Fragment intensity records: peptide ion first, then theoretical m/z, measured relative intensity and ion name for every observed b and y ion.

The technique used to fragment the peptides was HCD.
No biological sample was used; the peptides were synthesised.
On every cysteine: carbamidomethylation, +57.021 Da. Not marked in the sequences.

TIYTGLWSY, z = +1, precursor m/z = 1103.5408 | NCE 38
182.081 9 y1
215.139 100 b2
269.113 16 y2
378.202 22 b3
455.193 4 y3
479.250 4 b4
536.271 18 b5
649.356 4 b6
835.435 3 b7
922.467 3 b8

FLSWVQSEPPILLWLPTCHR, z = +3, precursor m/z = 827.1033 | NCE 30
175.119 12 y1
261.160 21 b2
335.658 11 y5++
348.192 10 b3
534.271 2 b4
573.256 2 y4
633.340 2 b5
670.309 100 y5
751.919 78 y12++
761.398 7 b6
783.393 32 y6
816.440 2 y13++
859.956 3 y14++
969.472 41 y7
973.519 3 y16++
977.473 7 b8
1082.556 23 y8
1195.641 12 y9
1405.777 3 y11
1502.830 11 y12

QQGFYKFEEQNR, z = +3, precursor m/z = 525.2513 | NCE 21
175.119 1 y1
209.114 1 y3++
257.124 7 b2
273.635 2 y4++
289.162 4 y2
338.156 2 y5++
411.691 5 y6++
417.220 12 y3
475.738 20 y7++
546.263 21 y4
557.270 69 y8++
579.267 2 b9++
630.804 11 y9++
659.315 100 y10++
675.306 13 y5
723.344 4 y11++
822.374 7 y6